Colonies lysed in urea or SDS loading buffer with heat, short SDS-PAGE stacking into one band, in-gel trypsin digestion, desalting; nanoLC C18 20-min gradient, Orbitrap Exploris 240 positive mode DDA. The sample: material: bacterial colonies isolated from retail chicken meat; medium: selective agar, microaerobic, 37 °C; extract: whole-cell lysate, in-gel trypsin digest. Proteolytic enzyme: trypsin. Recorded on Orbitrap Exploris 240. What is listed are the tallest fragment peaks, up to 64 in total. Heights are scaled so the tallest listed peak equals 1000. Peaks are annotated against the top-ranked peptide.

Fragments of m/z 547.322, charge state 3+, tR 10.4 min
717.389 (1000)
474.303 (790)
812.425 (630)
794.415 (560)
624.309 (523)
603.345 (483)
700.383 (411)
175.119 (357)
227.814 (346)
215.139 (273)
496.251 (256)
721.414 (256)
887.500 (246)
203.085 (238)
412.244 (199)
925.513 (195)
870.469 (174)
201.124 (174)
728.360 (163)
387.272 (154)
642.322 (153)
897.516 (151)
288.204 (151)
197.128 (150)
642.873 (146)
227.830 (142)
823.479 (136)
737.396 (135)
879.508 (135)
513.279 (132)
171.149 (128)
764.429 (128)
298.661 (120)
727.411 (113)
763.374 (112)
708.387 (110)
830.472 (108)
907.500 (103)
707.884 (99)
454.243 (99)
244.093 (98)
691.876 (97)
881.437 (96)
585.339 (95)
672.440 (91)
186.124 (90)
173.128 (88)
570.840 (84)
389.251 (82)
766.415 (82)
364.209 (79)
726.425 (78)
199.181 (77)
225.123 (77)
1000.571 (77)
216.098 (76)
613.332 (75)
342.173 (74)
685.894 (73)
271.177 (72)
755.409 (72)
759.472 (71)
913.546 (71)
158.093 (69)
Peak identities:
158.093	y(1)-17
171.149	a(2)
175.119	y(1)
186.124	y(3)-18^2
389.251	y(3)
685.894	y(13)^2
721.414	y(14)^2
1000.571	y(9)
Peptide call: VVAAVSISGPVDRLTR (probable, 90%)
Mods: none | Molecular formula: C71H126N22O22 | Theoretical neutral mass: 1638.9417 Da | Intensity explained: 9% | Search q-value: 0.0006 | Order taken from the database: A4-I7, S8-R13, L14-T15